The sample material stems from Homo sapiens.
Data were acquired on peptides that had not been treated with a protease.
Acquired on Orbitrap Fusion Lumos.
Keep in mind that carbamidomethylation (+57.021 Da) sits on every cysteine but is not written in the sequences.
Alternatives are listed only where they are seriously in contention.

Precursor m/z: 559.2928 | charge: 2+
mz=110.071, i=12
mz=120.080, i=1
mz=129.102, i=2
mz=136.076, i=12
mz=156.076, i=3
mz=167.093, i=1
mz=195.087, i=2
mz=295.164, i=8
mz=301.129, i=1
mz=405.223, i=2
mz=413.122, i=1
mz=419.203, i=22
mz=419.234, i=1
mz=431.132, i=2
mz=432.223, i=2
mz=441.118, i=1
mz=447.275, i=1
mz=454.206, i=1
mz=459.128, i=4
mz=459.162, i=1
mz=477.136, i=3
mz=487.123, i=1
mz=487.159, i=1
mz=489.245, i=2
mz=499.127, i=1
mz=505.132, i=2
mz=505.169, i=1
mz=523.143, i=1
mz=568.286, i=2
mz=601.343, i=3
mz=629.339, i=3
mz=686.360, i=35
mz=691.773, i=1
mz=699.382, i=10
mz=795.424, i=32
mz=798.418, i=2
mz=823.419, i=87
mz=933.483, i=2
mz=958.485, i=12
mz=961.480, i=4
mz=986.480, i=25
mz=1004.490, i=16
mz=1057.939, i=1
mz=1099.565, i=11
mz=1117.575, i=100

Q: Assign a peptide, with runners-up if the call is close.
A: {"RFDPLGHYL": 0.99}

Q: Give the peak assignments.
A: p = 1117.575, b7 = 823.419, b6 = 686.360, a7 = 795.424, b8 = 986.480, b3 = 419.203, imm. Y = 136.076, a8 = 958.485, imm. H = 110.071, y6 = 699.382, y2 = 295.164, y8 = 961.480, b5 = 629.339, a5 = 601.343, y4 = 489.245, y3 = 432.223, PLGH internal = 405.223, PLGHY internal = 568.286, GH internal = 195.087, imm. F = 120.080, GH-CO internal = 167.093, HY internal = 301.129

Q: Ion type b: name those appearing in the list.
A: b3, b5, b6, b7 and b8.

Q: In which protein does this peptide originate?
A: Activating molecule in BECN1-regulated autophagy protein 1 (AMBRA1, Q9C0C7), residues 187 to 195.